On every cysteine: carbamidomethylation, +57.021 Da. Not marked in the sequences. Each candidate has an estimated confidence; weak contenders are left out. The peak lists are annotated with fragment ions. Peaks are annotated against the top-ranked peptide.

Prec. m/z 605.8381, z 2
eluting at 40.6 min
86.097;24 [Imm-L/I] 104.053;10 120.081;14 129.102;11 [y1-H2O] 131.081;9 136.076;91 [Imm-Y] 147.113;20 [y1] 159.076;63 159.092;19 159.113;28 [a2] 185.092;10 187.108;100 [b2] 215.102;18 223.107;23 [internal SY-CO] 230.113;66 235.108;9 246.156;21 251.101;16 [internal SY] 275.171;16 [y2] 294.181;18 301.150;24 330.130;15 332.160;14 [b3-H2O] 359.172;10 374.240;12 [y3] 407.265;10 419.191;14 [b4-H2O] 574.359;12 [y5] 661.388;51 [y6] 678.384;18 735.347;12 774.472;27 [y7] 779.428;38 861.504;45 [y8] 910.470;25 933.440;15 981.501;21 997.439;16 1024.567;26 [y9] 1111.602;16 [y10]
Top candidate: VSYSISSLVQK
Confidence: 99%
Mods: none | Elemental formula: C54H91N13O18 | Calculated mass: 1209.6605 Da | Protein: Lipid storage droplets surface-binding protein 1 (PSYICH_LOCUS9764, A0A9P0D0J3) | Measured neutral mass: 1209.662 Da

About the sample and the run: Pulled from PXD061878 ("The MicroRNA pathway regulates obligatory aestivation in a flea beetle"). Origin (species): Psylliodes chrysocephalus. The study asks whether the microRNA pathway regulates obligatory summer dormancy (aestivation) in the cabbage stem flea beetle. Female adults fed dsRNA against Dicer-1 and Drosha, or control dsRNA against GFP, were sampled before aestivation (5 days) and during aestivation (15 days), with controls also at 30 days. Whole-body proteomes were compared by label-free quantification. Sample details: material: whole body, adult females (pool of 4). Cleaved with trypsin. Spectra from Q Exactive, fragmentation method HCD.